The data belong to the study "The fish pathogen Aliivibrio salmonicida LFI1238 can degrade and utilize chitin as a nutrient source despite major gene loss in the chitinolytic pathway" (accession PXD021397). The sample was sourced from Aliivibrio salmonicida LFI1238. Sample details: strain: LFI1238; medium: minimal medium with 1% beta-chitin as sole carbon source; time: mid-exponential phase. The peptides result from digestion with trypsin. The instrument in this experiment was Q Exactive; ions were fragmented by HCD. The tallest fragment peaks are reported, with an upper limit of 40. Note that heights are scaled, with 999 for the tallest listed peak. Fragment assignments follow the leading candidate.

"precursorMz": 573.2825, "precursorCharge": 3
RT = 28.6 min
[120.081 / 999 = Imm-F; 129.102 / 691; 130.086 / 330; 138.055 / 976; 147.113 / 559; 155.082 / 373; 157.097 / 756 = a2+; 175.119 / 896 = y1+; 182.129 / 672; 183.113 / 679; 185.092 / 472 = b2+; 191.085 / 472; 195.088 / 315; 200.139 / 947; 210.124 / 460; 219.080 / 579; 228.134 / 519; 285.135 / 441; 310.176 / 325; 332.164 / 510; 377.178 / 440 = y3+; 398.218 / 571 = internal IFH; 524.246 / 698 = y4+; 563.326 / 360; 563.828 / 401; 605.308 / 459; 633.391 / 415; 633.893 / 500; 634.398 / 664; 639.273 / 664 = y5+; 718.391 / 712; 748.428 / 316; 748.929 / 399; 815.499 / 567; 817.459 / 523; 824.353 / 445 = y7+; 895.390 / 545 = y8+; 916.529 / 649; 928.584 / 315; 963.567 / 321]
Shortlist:
1. SPIFHIQAGQDFSDR, probability 0.99
Theoretical neutral mass: 1716.8220 Da; Mass error: +2.1 ppm; Explained intensity: 30%; Bonds covered: 7 of 14; From protein: Peptidoglycan-binding protein CsiV (VSAL_II0697, B6ERW7); Residues: 108-122; Species: Aliivibrio salmonicida
Likely interfering peptide: QVVVLC(+57.02)NLAK, 2+, precursor 572.33. Ions: 147.113 is y1+ | 228.134 is b2+ | 605.308 is y5+ | 718.391 is y6+ | 817.459 is y7+ | 916.529 is y8+